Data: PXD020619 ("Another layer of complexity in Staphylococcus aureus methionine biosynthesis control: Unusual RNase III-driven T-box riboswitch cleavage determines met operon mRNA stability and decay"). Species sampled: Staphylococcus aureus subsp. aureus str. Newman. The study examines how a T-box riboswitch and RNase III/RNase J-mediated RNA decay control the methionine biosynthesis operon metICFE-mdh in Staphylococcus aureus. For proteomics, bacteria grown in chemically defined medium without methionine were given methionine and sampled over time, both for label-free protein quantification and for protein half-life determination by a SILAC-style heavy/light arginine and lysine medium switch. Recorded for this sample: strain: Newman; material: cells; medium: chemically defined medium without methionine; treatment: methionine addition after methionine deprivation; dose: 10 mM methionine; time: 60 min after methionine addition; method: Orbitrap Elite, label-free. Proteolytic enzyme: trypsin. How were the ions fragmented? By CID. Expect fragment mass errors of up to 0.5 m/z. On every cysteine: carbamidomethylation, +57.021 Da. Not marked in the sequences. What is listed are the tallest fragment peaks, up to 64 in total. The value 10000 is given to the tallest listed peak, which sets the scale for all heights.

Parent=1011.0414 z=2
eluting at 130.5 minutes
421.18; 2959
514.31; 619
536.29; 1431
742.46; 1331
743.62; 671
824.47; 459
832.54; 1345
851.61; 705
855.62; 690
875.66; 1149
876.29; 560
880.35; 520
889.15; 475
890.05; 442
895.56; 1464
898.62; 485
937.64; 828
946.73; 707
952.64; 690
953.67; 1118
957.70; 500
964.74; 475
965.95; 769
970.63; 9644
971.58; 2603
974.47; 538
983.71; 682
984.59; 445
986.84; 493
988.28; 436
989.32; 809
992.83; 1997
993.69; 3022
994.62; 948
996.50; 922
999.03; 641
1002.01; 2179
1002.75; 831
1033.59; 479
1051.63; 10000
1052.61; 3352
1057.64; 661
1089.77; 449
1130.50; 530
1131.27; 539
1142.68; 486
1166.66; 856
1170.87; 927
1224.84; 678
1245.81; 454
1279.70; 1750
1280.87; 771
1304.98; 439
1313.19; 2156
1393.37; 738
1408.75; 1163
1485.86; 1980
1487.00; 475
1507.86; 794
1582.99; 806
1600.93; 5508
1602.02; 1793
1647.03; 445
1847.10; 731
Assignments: {"y3 +FVR": 421.18, "y4 +D": 536.29, "y7 +SVE": 851.61, "y9 +SL": 1051.63, "y10 +D": 1166.66, "y11 +L": 1279.70, "y12 +E": 1408.75, "y13 +V": 1507.86, "y14²⁺ +R": 832.54, "y15²⁺ +I": 889.15, "y16²⁺ +P": 937.64, "b4": 514.31, "b6 +VE": 742.46, "b7 +L": 855.62, "b8 +D": 970.63, "b9 +S": 1057.64, "b10 +L": 1170.87, "b13 +SVE": 1485.86, "b14 +D": 1600.93, "b16 +FV": 1847.10, "y9-H2O": 1033.59, "y14-NH3": 1647.03, "b8-H2O": 952.64, "b8-NH3": 953.67, "b14-H2O": 1582.99, "a10": 1142.68, "p-H2O²⁺": 1002.01, "b6 13C": 743.62, "b8 13C": 971.58, "y9 13C": 1052.61, "y11 13C": 1280.87, "b13 13C": 1487.00, "b14 13C": 1602.02}
Sequence: FPIRVELDSLSVEDFVR [firm, 99%]
Mods: none
Theoretical neutral mass: 2020.0629 Da
Precursor mass error: +2.6 ppm
Explained intensity: 70%
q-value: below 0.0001
Protein match: ATP-dependent protease ATPase subunit HslU (hslU, A6QGF4)
Order not fixed by the main ion series: S11-E13, F15-V16